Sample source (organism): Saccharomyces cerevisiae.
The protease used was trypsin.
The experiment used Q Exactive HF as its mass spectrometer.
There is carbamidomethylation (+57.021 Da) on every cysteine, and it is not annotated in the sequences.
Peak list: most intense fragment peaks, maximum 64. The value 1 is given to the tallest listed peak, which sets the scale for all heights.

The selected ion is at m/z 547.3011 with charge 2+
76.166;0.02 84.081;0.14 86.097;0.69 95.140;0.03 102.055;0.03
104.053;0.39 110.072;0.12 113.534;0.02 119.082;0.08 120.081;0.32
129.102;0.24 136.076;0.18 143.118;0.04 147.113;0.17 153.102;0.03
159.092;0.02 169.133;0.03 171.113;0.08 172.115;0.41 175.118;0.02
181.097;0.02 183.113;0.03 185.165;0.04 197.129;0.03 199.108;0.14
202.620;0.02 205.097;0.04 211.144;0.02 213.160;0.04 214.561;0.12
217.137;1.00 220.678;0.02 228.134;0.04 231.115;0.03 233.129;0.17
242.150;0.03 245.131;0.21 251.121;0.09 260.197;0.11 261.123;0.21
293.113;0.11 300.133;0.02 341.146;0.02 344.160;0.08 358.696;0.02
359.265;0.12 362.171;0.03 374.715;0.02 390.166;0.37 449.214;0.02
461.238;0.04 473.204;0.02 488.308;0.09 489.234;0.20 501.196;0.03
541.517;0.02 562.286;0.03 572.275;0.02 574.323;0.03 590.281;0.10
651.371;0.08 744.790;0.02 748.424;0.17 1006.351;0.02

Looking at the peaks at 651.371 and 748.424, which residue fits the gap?
Gap 97.053: proline (P), residue mass 97.053.

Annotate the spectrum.
* 147.11 = y1 +K
* 260.20 = y2 +L
* 359.27 = y3 +V
* 488.31 = y4 +E
* 651.37 = y5 +Y
* 748.42 = y6 +P
* 374.72 = y6^2
* 245.13 = b2 +ML
* 129.10 = y1-H2O
* 217.14 = a2
* 171.11 = internal-TP-CO
* 181.10 = internal-TP-H2O
* 185.17 = internal-VL-CO
* 199.11 = internal-TP
* 213.16 = internal-VL
* 233.13 = internal-PY-CO
* 261.12 = internal-PY
* 293.11 = internal-YE
* 344.16 = internal-TPY-H2O
* 362.17 = internal-TPY
* 390.17 = internal-PYE
* 489.23 = internal-PYEV
* 84.08 = immonium K-NH3
* 86.10 = immonium L/I
* 102.06 = immonium E
* 104.05 = immonium M
* 136.08 = immonium Y

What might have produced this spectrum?
MLTPYEVLK (prob. 99%)

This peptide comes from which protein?
Glycine--tRNA ligase 1, mitochondrial (GRS1, P38088), residues 101 to 109.